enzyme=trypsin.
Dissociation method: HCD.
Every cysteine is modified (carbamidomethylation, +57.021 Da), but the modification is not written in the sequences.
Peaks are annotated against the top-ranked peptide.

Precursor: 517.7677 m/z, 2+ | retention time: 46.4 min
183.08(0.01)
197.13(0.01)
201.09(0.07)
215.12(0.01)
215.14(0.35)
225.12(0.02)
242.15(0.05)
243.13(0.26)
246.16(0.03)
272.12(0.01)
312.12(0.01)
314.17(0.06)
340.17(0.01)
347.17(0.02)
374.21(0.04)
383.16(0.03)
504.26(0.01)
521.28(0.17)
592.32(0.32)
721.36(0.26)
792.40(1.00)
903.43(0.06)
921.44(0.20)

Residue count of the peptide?
The peptide is 9 residues long.

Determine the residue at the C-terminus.
R = arginine.

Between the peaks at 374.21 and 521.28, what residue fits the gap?
A gap of 147.07 fits phenylalanine (F), residue mass 147.07.

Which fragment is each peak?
{"246.16": "y2", "374.21": "y3", "521.28": "y4", "592.32": "y5", "721.36": "y6", "792.40": "y7", "921.44": "y8", "243.13": "b2", "314.17": "b3", "504.26": "y4-NH3", "903.43": "y8-H2O", "225.12": "b2-H2O", "215.14": "a2", "201.09": "Q(deam)A internal", "272.12": "AEA internal", "347.17": "AFQ internal"}

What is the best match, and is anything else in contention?
LQ(deam)AEAFQAR (almost certain, 99%)

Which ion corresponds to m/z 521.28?
At m/z 521.28 the ion is y4, which denotes the last 4 residues (FQAR), charge 1+.

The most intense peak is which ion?
At m/z 792.40: y7, corresponding to the last 7 residues (AEAFQAR), charge 1+.

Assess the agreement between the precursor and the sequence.
m/z (calc) = 517.7669; error = +1.5 ppm.